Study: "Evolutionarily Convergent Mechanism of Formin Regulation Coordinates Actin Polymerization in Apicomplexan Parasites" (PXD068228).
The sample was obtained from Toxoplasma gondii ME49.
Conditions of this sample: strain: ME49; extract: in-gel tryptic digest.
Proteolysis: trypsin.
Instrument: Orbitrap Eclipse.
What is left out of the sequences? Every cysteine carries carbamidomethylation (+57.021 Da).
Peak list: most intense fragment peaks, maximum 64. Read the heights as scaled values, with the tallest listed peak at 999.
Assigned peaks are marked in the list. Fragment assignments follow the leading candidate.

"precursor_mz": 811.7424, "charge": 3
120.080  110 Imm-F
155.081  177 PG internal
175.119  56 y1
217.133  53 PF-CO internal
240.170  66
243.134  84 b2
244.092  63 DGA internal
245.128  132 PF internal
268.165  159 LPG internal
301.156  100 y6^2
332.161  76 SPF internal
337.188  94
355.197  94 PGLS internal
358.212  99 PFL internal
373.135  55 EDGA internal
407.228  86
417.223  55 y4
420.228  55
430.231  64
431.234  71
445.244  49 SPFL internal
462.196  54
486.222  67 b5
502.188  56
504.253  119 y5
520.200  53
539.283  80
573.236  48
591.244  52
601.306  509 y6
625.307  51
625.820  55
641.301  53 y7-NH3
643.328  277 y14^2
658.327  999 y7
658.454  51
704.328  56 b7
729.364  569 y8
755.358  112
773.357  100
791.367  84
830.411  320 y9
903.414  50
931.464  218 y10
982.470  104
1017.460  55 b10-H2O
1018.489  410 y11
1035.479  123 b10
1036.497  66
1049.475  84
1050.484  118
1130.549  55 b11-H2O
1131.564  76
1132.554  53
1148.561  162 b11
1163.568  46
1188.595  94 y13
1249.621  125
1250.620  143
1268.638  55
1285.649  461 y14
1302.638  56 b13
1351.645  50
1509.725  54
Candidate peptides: {"IEDGAFASPFLPGLSTTAGPSGQGR": "99%"}
Modifications: none; Precursor mass error: +3.4 ppm; Share of listed intensity explained: 73%; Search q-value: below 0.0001; Organism: Toxoplasma gondii; Neutral mass: 2432.205 Da; Stretches of unproven order: I1-E2, D3-A5, F6-A7, S8-F10, G22-G24